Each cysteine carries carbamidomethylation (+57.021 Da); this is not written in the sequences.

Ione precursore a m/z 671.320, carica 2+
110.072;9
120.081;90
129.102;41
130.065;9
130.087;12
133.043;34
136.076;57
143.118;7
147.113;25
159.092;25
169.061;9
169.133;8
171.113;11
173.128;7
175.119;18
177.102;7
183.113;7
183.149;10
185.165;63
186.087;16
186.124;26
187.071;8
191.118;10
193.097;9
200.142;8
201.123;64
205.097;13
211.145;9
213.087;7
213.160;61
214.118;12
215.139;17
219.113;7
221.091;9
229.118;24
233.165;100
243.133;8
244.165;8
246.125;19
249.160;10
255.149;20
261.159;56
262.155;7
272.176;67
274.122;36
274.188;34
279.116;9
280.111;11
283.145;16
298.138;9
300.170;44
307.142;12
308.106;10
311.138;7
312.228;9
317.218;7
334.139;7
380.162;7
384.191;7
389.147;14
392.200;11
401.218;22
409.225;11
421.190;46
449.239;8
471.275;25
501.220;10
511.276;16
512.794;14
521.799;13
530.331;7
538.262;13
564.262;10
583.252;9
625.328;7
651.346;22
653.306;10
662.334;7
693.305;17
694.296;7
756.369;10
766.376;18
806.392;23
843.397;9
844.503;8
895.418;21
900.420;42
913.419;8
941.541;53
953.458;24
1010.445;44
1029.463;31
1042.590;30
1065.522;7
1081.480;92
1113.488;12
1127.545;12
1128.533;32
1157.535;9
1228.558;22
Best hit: IFADEDLEFSR
Confidence: 99%
Modified residues: none; Chemical formula: C60H88N14O21; Calculated mass: 1340.6248 Da; Intensity explained: 26%; Bonds covered: 10 of 10; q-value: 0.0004; Source protein: Uncharacterized protein (PSYICH_LOCUS12260, A0A9P0GKL5); Residues: 81-91; Organism: Psylliodes chrysocephalus; Measured neutral mass: 1340.625 Da; Order not fixed by the main ion series: none
Marked peaks:
120.081	imm F
175.119	y1
233.165	a2
261.159	b2
262.155	y2
334.139	internal FAD
392.200	y3-NH3
409.225	y3
538.262	y4
651.346	y5
766.376	y6
895.418	y7
1010.445	y8
1081.480	y9
1228.558	y10

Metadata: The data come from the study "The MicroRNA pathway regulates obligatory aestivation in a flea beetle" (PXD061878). organism=Psylliodes chrysocephalus. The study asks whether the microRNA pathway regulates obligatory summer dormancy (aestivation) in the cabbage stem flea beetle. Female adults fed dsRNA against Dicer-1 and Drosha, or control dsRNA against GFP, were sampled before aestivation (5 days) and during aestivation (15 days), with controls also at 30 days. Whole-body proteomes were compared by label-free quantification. Recorded for this sample: material: whole body, adult females (pool of 4). Proteins were subjected to digestion with trypsin. Recorded with HCD fragmentation (instrument: Q Exactive).